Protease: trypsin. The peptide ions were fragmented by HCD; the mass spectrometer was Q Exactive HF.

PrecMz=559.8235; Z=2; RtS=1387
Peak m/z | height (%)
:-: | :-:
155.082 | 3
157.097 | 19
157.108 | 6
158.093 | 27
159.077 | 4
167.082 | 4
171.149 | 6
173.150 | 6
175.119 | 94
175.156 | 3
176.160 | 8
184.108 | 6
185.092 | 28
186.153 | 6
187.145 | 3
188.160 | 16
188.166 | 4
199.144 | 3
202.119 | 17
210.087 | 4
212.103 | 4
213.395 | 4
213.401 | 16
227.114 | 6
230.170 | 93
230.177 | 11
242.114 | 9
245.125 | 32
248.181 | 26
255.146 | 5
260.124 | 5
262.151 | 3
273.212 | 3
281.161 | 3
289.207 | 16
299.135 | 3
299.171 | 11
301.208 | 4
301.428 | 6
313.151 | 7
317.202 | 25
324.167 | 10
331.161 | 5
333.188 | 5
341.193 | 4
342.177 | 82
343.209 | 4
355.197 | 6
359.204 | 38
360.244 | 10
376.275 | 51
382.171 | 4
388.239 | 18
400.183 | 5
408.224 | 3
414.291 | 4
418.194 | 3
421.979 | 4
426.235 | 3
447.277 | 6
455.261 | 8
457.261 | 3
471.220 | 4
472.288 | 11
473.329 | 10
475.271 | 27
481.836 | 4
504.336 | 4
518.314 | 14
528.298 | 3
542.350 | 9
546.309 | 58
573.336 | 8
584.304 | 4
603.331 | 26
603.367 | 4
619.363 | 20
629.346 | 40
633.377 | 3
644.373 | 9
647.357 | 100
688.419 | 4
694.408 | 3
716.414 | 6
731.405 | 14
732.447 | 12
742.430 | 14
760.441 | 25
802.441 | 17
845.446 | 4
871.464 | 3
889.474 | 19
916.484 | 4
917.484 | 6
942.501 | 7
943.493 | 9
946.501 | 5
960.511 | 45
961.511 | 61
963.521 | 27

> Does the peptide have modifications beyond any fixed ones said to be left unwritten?
Yes, the peptide bears a TMT 6/10/11-plex tag on the N-terminus.

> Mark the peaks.
647.357 = b5; 175.119 = y1; 230.170 = tag ion; 342.177 = y3-NH3; 546.309 = b4; 629.346 = b5-H2O; 359.204 = y3; 245.125 = y2-NH3; 185.092 = internal-PS; 475.271 = b3; 158.093 = y1-NH3; 317.202 = b1; 760.441 = b6; 619.363 = a5; 157.097 = internal-PS-CO; 388.239 = b2; 802.441 = y8; 289.207 = a1; 518.314 = a4; 742.430 = b6-H2O; 731.405 = y7; 732.447 = a6; 472.288 = y4; 360.244 = a2; 644.373 = y6; 242.114 = internal-SAT-H2O; 455.261 = y4-NH3; 573.336 = y5; 447.277 = a3; 157.108 = y1-H2O; 331.161 = internal-ASAT; 260.124 = internal-SAT; 159.077 = internal-AS; 167.082 = internal-PS-H2O; 341.193 = y3-H2O; 528.298 = b4-H2O; 457.261 = b3-H2O; 262.151 = y2

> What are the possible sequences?
[+229.1629]-SASATLPSR
Certainty: almost certain

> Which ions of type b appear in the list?
b1, b2, b3, b4, b5 and b6.

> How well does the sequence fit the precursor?
Theory gives m/z 559.8220; the error is then +2.7 ppm.

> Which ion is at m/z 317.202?
That peak, m/z 317.202, is b1: the first residue (S), charge 1+.

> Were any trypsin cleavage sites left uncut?
Missed cleavages: none.